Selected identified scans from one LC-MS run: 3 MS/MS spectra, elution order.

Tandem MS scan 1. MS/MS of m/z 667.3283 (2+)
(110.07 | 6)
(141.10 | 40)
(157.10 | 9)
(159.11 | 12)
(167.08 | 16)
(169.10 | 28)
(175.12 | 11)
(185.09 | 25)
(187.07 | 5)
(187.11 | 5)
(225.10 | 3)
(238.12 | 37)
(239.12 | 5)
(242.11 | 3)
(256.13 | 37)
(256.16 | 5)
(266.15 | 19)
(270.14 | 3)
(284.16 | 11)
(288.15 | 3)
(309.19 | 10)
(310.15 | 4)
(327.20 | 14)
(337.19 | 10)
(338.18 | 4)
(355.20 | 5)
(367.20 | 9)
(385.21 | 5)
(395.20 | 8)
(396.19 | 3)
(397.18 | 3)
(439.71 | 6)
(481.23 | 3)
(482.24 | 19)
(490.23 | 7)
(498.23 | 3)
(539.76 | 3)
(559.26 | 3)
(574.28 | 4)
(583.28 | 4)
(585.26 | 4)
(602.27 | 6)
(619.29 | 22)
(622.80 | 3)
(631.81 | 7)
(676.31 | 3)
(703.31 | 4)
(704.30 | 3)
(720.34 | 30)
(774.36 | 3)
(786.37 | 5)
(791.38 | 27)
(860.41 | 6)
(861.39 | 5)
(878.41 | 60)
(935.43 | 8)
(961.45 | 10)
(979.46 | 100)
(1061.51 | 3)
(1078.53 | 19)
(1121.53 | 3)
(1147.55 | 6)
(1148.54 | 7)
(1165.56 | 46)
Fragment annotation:
y1 175.12
y2 338.18
y3 395.20
y4 482.24
y5 619.29
y6 720.34
y7 791.38
y7^2 396.19
y8 878.41
y8^2 439.71
y9 979.46
y9^2 490.23
y10 1078.53
y10^2 539.76
y11 1165.56
y11^2 583.28
y12^2 631.81
b2 169.10
b3 256.13
b4 355.20
y5-NH3 602.27
y6-NH3 703.31
y7-NH3 774.36
y8-H2O 860.41
y8-NH3 861.39
y9-H2O 961.45
y9-H2O^2 481.23
y10-NH3 1061.51
y11-H2O 1147.55
y11-NH3 1148.54
y11-H2O^2 574.28
b3-H2O 238.12
b4-H2O 337.19
a2 141.10
a4 327.20
PS-CO internal 157.10
SV-CO internal 159.11
PS-H2O internal 167.08
PS internal 185.09
SV internal 187.11
HS internal 225.10
PSV-H2O internal 266.15
SVT-H2O internal 270.14
PSV internal 284.16
SVT internal 288.15
ATH internal 310.15
PSVT internal 385.21
SATH internal 397.18
Imm-H 110.07
Hits:
1. APSVTSATHSGYR: 99%

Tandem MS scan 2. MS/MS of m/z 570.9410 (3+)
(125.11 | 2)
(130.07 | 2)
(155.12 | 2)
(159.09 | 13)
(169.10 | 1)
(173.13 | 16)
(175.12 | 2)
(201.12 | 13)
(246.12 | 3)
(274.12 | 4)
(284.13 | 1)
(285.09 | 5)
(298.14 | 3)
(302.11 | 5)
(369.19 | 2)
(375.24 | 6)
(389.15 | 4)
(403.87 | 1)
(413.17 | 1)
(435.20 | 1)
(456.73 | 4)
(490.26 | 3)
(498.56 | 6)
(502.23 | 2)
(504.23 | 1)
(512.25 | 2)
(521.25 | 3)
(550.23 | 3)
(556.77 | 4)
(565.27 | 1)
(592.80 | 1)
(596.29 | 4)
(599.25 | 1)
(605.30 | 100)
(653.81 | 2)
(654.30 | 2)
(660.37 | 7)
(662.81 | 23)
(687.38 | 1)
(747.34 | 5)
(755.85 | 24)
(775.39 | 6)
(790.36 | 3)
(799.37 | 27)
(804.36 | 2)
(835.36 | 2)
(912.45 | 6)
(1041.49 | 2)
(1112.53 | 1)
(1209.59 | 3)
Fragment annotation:
y1 175.12
y3 375.24
y4 490.26
y6 660.37
y7 775.39
y8 912.45
y8^2 456.73
y9 1041.49
y9^2 521.25
y10 1112.53
y10^2 556.77
y11 1209.59
y11^2 605.30
y12^2 662.81
y13^2 755.85
y13^3 504.23
b2 201.12
b4 502.23
b7 799.37
y9-H2O^2 512.25
y11-H2O^2 596.29
y12-H2O^2 653.81
y12-NH3^2 654.30
y13-NH3^2 747.34
y14-H2O^2 790.36
b3-H2O 369.19
a2 173.13
PA internal 169.10
SW-CO internal 246.12
SW internal 274.12
DPA internal 284.13
PAE internal 298.14
WD internal 302.11
SWD internal 389.15
DPAE internal 413.17
PAEH internal 435.20
PAEHD internal 550.23
Imm-W 159.09
Hits:
1. LSWDPAEHDGIDSLR: 99%

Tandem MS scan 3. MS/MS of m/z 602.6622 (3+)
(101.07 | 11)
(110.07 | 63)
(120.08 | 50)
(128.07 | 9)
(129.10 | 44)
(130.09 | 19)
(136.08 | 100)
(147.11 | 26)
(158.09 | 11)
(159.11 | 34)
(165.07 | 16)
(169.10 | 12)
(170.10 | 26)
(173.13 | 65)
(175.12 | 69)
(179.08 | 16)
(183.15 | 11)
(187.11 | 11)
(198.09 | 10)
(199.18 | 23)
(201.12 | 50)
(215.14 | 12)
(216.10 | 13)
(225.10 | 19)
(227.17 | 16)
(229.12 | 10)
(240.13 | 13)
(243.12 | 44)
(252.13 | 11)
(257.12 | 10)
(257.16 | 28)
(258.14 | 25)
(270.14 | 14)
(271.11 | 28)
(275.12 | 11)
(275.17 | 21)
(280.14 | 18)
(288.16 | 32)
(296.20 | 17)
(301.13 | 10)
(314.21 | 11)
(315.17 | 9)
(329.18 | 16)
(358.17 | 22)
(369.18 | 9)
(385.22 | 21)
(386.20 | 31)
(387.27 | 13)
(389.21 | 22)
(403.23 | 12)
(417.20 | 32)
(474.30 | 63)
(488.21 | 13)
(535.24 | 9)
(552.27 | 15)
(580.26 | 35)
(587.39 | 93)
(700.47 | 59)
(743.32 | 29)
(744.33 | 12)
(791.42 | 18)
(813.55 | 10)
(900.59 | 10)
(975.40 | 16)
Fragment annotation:
y1 175.12
y3 387.27
y4 474.30
y5 587.39
y6 700.47
y7 813.55
y8 900.59
b3 280.14
b4 417.20
b5 580.26
b6 743.32
y1-NH3 158.09
y2-NH3 257.16
b8-H2O 975.40
b8-H2O^2 488.21
a4 389.21
a5 552.27
SL-CO internal 173.13
LL-CO internal 199.18
SL internal 201.12
LL internal 227.17
HH internal 275.12
SLL-H2O internal 296.20
HY internal 301.13
SLL internal 314.21
Imm-H 110.07
Imm-Y 136.08
Hits:
1. AAHHYYYSLLLSLVR: 99%

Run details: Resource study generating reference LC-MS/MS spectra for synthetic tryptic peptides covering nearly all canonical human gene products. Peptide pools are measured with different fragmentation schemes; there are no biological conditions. Recorded for this sample: run type: standard. Fragmentation = HCD. Origin: chemical peptide synthesis.